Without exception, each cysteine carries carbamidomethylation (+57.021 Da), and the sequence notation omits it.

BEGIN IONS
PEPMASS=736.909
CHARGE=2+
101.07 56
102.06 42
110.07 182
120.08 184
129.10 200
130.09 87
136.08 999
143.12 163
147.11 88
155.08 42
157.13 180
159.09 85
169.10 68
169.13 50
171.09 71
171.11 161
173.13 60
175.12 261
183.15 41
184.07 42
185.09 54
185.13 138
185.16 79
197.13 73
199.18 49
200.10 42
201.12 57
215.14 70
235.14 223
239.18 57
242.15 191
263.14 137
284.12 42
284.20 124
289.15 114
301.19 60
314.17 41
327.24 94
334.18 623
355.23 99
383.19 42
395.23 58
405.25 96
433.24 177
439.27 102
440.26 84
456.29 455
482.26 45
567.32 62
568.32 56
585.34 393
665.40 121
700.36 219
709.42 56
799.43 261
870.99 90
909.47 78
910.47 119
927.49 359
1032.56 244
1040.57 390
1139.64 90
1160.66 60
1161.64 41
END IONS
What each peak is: y1 = 175.12, y4 = 456.29, y5 = 585.34, y6 = 700.36, y7 = 799.43, y8 = 927.49, y9 = 1040.57, y10 = 1139.64, b2 = 171.11, b3 = 334.18, b4 = 433.24, y4-NH3 = 439.27, y5-H2O = 567.32, y8-H2O = 909.47, y8-NH3 = 910.47, a2 = 143.12, a4 = 405.25, internal AL-CO = 157.13, internal PA = 169.10, internal AL = 185.13, internal YV-CO = 235.14, internal IQ = 242.15, internal YV = 263.14, immonium Q = 101.07, immonium E = 102.06, immonium Y = 136.08
First choice: GIYVIQVDEPALR
Estimated probability: 99%
Close rivals: none close
Formula: C67H109N17O20; Calculated mass: 1471.8035 Da; Share of listed intensity explained: 66%; Backbone bonds with an ion: 9 of 12; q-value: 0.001; Taxon: Neurospora crassa; Observed mass: 1471.803 Da; Residues whose order the peaks leave open: G1-I2, P10-L12

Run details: Taxon: Neurospora crassa. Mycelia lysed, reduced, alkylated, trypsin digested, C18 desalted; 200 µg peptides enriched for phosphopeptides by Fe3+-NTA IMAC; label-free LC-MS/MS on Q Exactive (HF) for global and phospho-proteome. Recorded for this sample: strain: FGSC 2489; genotype: wild type; medium: Vogel's salts, pre-grown on 2% sucrose; treatment: glucomannodextrins; dose: 2 mM; time: 2 minute. The peptides result from digestion with trypsin.